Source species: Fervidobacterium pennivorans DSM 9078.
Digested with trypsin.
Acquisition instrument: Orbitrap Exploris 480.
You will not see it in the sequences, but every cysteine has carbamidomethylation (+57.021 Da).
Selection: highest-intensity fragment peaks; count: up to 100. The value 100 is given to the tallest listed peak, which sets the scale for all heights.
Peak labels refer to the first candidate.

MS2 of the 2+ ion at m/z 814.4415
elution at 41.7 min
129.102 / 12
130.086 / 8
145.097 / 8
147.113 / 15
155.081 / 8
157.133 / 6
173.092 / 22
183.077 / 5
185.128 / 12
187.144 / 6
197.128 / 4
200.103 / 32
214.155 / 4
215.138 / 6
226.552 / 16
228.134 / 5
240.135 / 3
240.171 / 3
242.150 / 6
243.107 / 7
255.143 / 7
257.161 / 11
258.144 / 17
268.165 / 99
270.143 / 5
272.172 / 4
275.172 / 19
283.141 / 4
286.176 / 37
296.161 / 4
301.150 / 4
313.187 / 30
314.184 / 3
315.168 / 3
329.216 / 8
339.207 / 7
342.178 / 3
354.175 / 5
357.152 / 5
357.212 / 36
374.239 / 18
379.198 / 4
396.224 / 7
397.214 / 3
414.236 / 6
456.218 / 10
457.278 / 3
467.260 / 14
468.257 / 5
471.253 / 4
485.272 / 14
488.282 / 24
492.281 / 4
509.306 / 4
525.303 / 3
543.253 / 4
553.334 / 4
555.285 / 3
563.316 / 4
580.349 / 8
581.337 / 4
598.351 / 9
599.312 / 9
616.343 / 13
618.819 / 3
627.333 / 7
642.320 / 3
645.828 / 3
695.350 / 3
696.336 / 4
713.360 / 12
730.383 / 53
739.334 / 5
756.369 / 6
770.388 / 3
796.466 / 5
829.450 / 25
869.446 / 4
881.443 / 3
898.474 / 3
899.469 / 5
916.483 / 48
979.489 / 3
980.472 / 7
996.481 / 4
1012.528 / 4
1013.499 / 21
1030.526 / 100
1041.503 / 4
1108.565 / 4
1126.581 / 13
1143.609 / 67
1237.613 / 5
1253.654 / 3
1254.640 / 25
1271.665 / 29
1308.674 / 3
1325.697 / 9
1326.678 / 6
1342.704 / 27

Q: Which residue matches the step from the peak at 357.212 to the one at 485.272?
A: Gap 128.060: glutamine (Q), residue mass 128.059.

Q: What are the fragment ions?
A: 147.113 is y1 | 275.172 is y2 | 374.239 is y3 | 488.282 is y4 | 616.343 is y5 | 730.383 is y6 | 829.450 is y7 | 916.483 is y8 | 1030.526 is y9 | 1143.609 is y10 | 1271.665 is y11 | 1342.704 is y12 | 173.092 is b2 | 286.176 is b3 | 357.212 is b4 | 485.272 is b5 | 598.351 is b6 | 1254.640 is b12 | 129.102 is y1-H2O | 130.086 is y1-NH3 | 257.161 is y2-H2O | 258.144 is y2-NH3 | 471.253 is y4-NH3 | 599.312 is y5-NH3 | 713.360 is y6-NH3 | 898.474 is y8-H2O | 1013.499 is y9-NH3 | 1126.581 is y10-NH3 | 1253.654 is y11-H2O | 627.333 is y11-H2O^2+ | 155.081 is b2-H2O | 268.165 is b3-H2O | 467.260 is b5-H2O | 580.349 is b6-H2O | 1237.613 is b12-NH3 | 145.097 is a2 | 329.216 is a4 | 457.278 is a5 | 157.133 is int. IA-CO | 185.128 is int. IA | 187.144 is int. TI-CO | 197.128 is int. TI-H2O | 200.103 is int. AQ | 214.155 is int. QL-CO | 215.138 is int. TI | 228.134 is int. LN | 242.150 is int. QL | 243.107 is int. NQ | 283.141 is int. NSV-H2O | 301.150 is int. NSV | 313.187 is int. IAQ | 315.168 is int. LNS | 342.178 is int. VNQ | 357.152 is int. NQN | 414.236 is int. TIAQ | 456.218 is int. VNQN

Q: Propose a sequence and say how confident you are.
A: ATIAQLNSVNQNVQK
Confidence in the match: high, 99%

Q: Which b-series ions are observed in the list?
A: b2, b3, b4, b5, b6 and b12.

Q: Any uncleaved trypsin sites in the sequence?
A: No, none.